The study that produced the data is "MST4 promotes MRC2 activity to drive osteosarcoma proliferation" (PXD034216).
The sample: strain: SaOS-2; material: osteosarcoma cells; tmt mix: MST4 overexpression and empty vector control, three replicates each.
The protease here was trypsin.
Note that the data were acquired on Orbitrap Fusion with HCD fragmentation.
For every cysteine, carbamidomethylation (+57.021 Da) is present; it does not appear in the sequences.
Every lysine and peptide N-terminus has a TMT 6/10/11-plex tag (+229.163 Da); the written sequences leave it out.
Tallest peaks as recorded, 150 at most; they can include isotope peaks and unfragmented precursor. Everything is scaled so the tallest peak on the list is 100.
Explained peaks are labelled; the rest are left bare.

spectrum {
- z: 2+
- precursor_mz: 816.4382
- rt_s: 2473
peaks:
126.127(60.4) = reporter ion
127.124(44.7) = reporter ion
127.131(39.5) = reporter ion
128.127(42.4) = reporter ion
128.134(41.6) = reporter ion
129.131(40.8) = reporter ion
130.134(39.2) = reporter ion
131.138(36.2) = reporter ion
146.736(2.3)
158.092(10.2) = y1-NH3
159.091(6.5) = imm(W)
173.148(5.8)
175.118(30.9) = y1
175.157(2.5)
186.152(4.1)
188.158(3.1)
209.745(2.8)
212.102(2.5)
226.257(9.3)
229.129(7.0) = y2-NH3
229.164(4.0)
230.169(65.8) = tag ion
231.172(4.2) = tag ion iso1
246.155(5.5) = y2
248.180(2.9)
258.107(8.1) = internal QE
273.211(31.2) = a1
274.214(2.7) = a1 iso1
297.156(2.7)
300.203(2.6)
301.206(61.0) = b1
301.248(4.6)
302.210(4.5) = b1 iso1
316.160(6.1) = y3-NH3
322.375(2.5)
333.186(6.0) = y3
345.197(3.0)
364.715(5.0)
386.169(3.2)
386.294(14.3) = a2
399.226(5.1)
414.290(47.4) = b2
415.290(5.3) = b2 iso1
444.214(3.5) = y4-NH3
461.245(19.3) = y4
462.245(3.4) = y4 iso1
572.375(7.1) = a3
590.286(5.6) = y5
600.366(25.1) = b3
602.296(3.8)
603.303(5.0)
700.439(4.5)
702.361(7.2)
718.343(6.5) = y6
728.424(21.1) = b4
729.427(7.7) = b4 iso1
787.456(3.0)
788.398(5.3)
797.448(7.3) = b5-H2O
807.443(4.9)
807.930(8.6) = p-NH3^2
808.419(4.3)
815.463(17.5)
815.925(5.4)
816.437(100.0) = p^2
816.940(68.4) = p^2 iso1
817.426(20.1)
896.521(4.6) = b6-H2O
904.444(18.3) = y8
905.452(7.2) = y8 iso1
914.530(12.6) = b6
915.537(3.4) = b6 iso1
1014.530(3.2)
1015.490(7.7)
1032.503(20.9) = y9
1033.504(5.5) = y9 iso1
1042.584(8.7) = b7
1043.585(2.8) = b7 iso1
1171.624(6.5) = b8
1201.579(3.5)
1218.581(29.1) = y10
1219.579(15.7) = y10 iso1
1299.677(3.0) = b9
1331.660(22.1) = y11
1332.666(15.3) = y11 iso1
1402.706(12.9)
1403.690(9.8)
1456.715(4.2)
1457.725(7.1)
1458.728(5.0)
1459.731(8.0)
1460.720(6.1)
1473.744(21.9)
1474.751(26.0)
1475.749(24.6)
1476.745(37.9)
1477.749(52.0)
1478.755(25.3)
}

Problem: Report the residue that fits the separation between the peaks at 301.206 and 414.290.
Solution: The gap comes to 113.084. The residue that fits is leucine or isoleucine (L/I), residue mass 113.084.

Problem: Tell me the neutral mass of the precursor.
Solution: First m/z − 1.00728, then × 2: 1630.862 Da.

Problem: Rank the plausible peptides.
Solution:
1. ALWQSVQEQSAR: confident